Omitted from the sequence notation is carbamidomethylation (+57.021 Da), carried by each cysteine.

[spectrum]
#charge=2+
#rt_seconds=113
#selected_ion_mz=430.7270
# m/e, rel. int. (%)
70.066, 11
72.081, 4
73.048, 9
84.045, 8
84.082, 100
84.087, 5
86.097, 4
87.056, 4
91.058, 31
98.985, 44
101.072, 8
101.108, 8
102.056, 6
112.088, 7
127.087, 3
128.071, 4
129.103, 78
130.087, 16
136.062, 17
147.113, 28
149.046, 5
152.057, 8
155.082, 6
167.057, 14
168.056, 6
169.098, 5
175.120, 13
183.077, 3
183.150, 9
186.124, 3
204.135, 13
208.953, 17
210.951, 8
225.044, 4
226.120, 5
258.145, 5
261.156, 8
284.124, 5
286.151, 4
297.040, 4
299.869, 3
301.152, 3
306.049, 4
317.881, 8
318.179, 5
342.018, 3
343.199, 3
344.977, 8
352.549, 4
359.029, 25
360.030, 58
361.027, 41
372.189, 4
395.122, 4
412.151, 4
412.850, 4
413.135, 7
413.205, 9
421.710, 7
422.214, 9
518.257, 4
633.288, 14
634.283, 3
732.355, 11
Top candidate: KVDEQNK [very likely]
Formula: C35H61N11O14 | Calculated monoisotopic mass: 859.4399 Da | Mass error: -0.6 ppm | Cleavages seen: 5 of 6 | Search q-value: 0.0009 | Organism: Homo sapiens | Measured neutral mass: 859.439 Da | Stretches of unproven order: E4-Q5
Ion assignments:
- immonium V, 72.08
- immonium E-H2O, 84.05
- immonium K-NH3, 84.08
- immonium N, 87.06
- immonium Q, 101.07
- a1, 101.11
- immonium E, 102.06
- y1-H2O, 129.10
- y1-NH3, 130.09
- y1, 147.11
- y2, 261.16
- b3, 343.20
- y3-NH3, 372.19
- p-NH3²⁺, 422.21
- y4, 518.26
- y5, 633.29
- y6, 732.36

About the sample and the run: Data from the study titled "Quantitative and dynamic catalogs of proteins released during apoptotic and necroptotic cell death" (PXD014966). Sample origin: Homo sapiens. Sample details: time: 7 h; method: label-free. The proteins had been digested by trypsin. Method used for fragmentation: HCD.